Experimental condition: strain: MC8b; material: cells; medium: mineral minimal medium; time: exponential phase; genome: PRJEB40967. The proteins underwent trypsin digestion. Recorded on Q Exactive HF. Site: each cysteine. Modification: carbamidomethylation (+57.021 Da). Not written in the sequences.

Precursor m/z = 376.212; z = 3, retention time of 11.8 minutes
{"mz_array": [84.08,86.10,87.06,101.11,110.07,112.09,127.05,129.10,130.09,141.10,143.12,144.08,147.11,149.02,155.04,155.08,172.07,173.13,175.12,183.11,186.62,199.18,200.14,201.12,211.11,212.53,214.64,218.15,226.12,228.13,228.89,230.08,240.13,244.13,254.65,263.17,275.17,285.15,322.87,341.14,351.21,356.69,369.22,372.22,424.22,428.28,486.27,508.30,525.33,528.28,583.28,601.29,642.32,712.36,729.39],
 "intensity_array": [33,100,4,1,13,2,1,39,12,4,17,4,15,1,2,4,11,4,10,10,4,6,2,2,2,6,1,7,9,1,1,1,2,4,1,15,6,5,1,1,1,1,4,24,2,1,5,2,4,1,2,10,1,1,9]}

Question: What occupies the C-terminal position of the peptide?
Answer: K = lysine.

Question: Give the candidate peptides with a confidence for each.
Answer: LNGIKDNPGAK - secure, 99%

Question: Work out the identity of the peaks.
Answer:
147.11 → y1
218.15 → y2
275.17 → y3
372.22 → y4
186.62 → y4++
486.27 → y5
601.29 → y6
729.39 → y7
228.13 → b2
285.15 → b3
129.10 → y1-H2O
130.09 → y1-NH3
201.12 → y2-NH3
583.28 → y6-H2O
712.36 → y7-NH3
356.69 → y7-NH3++
211.11 → b2-NH3
200.14 → a2
144.08 → internal NG-CO
155.08 → internal PG
172.07 → internal NG
226.12 → internal PGA
230.08 → internal DN
244.13 → internal KD
84.08 → immonium K-NH3
86.10 → immonium L/I
87.06 → immonium N
101.11 → immonium K

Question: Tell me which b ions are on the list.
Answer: b2 and b3.

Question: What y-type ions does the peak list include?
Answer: y1, y2, y3, y4, y5, y6 and y7.

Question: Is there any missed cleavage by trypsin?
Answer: The number of missed sites is 1: after K5.